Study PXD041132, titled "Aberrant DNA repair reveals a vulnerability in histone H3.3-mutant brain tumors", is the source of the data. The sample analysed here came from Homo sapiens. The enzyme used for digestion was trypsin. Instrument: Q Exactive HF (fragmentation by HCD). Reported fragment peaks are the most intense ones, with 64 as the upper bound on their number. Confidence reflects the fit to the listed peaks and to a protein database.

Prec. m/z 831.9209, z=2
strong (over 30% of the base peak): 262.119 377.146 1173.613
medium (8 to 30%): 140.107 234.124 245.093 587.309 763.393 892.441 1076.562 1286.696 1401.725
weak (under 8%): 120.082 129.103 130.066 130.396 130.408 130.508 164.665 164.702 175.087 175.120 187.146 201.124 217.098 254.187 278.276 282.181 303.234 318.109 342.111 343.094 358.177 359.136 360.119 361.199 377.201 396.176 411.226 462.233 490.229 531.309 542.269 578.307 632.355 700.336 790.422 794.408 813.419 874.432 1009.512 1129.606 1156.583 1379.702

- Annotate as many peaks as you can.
  120.082: immonium F | 175.120: y1 | 234.124: a2 | 245.093: b2-NH3 | 254.187: int PK(prop)-CO | 262.119: b2 | 282.181: int PK(prop) | 359.136: b3-H2O | 360.119: b3-NH3 | 361.199: y2 | 377.146: b3 | 377.201: b6-H2O²⁺ | 411.226: int PK(prop)E | 462.233: a4 | 490.229: b4 | 531.309: y4 | 542.269: int PK(prop)EM | 578.307: y9-H2O²⁺ | 587.309: y9²⁺ | 632.355: y5 | 700.336: int PK(prop)EMTG | 763.393: y6 | 874.432: y7-H2O | 892.441: y7 | 1076.562: y8 | 1156.583: y9-NH3 | 1173.613: y9 | 1286.696: y10 | 1401.725: y11

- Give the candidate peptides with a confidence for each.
  NFDIPK(prop)EMTGIWR (0.90)

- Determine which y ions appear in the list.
  y1, y2, y4, y5, y6, y7, y8, y9, y10 and y11.

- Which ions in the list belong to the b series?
  b2, b3 and b4.

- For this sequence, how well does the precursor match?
  The calculated m/z equals 831.9191; accordingly, the error equals +2.2 ppm.

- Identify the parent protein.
  Chloride intracellular channel protein 4 (CLIC4, Q9Y696), residues 207 to 219.